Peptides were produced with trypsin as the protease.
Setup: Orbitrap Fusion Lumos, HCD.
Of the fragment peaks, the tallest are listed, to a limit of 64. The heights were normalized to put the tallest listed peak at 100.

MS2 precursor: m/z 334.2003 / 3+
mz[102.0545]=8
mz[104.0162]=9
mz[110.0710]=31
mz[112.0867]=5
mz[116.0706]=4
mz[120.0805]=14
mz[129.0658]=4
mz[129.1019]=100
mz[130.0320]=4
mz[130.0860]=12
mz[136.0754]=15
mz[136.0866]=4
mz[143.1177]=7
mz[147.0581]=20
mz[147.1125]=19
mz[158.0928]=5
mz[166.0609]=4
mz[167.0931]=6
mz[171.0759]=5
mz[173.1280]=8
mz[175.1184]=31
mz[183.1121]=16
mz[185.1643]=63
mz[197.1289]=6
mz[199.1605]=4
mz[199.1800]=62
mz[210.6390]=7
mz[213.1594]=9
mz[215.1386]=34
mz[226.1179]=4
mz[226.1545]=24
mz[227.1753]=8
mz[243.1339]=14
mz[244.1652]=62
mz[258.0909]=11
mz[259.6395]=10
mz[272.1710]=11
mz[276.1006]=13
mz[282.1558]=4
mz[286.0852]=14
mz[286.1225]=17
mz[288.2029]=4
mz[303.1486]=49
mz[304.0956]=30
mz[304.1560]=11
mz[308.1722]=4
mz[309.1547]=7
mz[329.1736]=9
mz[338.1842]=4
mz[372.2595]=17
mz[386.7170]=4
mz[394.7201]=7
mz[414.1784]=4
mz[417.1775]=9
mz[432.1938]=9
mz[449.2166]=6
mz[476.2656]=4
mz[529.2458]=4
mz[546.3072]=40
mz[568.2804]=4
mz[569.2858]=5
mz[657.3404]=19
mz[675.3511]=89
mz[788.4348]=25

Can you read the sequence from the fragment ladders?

Since the precursor at m/z 334.2003 has charge 3+, its neutral mass is 999.579 Da.

y ions read from the C-terminal end; the starting point is water plus a proton (19.018):
y1 147.1125: +128.0947 = K
y2 244.1652: +97.0527 = P
y3 372.2595: +128.0943 = K
y? 546.3072: +174.0477 = tentatively S + S
y? 675.3511: +129.0439 = E
y? 788.4348: +113.0837 = L/I
From the last y ion to the whole peptide (MH+): 212.15 = tentatively L/I + V, order unknown

Together the steps give {212.15}LE{174.0477}KPK, with each open stretch written as its mass. Leu and Ile weigh the same, so both are written L.

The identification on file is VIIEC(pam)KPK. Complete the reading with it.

Gap 212.15 -> VI (212.152)
Gap 174.0477 -> C(pam) (174.046)
The peptide's calculated mass is 999.579 Da.

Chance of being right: 0.90
Assignments:
mz,ion
147.11,y_1 +K
244.17,y_2 +P
372.26,y_3 +K
546.31,y_4 +C(pam)
675.35,y_5 +E
788.43,y_6 +I
394.72,y_6^2
213.16,b_2 +VI
129.10,y_1-18
130.09,y_1-17
226.15,y_2-18
657.34,y_5-18
329.17,y_5-18^2
185.16,a_2
414.18,int(EC(pam)K-18)
417.18,int(IEC(pam))
432.19,int(EC(pam)K)
529.25,int(EC(pam)KP)
102.05,immonium E